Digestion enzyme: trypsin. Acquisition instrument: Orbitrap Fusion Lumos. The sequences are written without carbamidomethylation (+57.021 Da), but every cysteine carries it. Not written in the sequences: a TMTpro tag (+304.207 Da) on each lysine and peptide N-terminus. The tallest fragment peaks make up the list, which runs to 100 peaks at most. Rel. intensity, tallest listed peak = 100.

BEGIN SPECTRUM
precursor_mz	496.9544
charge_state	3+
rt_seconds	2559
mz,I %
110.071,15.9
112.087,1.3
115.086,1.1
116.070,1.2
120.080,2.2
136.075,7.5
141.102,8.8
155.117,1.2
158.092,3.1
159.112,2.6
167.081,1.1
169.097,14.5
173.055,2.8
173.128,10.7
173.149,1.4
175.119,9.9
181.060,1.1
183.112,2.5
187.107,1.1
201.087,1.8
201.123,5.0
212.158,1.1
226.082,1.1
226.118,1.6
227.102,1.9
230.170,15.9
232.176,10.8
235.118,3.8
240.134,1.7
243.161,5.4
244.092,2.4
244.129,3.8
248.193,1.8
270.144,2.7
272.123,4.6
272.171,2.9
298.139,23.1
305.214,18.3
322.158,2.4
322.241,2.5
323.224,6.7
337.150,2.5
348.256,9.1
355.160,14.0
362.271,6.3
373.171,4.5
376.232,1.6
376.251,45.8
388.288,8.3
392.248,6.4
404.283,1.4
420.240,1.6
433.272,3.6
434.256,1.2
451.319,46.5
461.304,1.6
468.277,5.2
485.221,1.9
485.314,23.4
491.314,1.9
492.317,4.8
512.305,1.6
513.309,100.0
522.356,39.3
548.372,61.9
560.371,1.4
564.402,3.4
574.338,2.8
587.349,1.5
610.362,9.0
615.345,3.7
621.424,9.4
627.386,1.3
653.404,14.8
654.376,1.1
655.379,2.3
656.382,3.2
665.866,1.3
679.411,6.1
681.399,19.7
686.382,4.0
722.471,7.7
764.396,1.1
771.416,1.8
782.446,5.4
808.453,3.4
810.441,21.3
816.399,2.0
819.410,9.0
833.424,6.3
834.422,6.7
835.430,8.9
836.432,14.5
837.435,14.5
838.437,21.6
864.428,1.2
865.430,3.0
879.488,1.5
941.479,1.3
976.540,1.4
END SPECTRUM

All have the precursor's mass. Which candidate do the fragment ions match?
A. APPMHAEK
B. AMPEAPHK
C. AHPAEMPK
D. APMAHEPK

AHPAEMPK, choice C.

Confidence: 0.99
Fragment assignments:
* 451.319 = y1
* 548.372 = y2
* 679.411 = y3
* 808.453 = y4
* 879.488 = y5
* 976.540 = y6
* 376.251 = b1
* 513.309 = b2
* 610.362 = b3
* 681.399 = b4
* 810.441 = b5
* 941.479 = b6
* 348.256 = a1
* 485.314 = a2
* 653.404 = a4
* 782.446 = a5
* 141.102 = internal-PA-CO
* 169.097 = internal-PA
* 201.087 = internal-AE
* 235.118 = internal-HP
* 298.139 = internal-PAE
* 110.071 = imm H
* 305.214 = whole tag